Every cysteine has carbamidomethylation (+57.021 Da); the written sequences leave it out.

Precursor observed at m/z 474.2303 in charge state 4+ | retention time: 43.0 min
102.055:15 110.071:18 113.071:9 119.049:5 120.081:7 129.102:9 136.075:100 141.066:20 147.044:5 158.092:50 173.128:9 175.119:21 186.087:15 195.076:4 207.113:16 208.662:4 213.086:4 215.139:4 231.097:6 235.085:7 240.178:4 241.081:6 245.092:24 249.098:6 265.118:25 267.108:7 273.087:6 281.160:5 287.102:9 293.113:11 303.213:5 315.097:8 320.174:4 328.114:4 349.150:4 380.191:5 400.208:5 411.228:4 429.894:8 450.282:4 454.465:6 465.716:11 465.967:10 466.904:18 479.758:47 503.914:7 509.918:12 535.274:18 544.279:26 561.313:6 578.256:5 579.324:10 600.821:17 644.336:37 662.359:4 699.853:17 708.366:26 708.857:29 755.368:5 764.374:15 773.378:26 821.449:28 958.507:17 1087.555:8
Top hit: NAYEESLEHLET(fo)FKR (prob. 0.90)
Calculated monoisotopic mass: 1892.8905 Da; Bonds covered: 13 of 14; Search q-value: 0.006; Precursor neutral mass: 1892.892 Da; Order not fixed by the main ion series: N1-A2
Peak assignments: 102.06 [imm E] | 110.07 [imm H] | 120.08 [imm F] | 136.08 [imm Y] | 158.09 [a2] | 175.12 [y1] | 186.09 [b2] | 249.10 [internal EH-18] | 265.12 [internal YE-28] | 267.11 [internal EH] | 281.16 [y4-18(2+)] | 293.11 [internal YE] | 303.21 [y2] | 320.17 [y7(3+)] | 349.15 [b3] | 380.19 [internal LEH] | 411.23 [y6(2+)] | 429.89 [y10(3+)] | 450.28 [y3] | 479.76 [y7(2+)] | 535.27 [y8-18(2+)] | 544.28 [y8(2+)] | 561.31 [y4-18] | 579.32 [y4] | 600.82 [y9(2+)] | 644.34 [y10(2+)] | 699.85 [y11-18(2+)] | 708.37 [y5] | 708.86 [y11(2+)] | 764.37 [y12-18(2+)] | 773.38 [y12(2+)] | 821.45 [y6] | 958.51 [y7] | 1087.56 [y8]

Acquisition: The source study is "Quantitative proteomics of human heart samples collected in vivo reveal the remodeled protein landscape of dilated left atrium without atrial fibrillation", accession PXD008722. Source organism: Homo sapiens. Conditions of this sample: material: right atrium biopsy; clinical group: mitral valve regurgitation; fraction: 9. Proteolytic enzyme: trypsin. Spectra were recorded on Q Exactive using HCD fragmentation.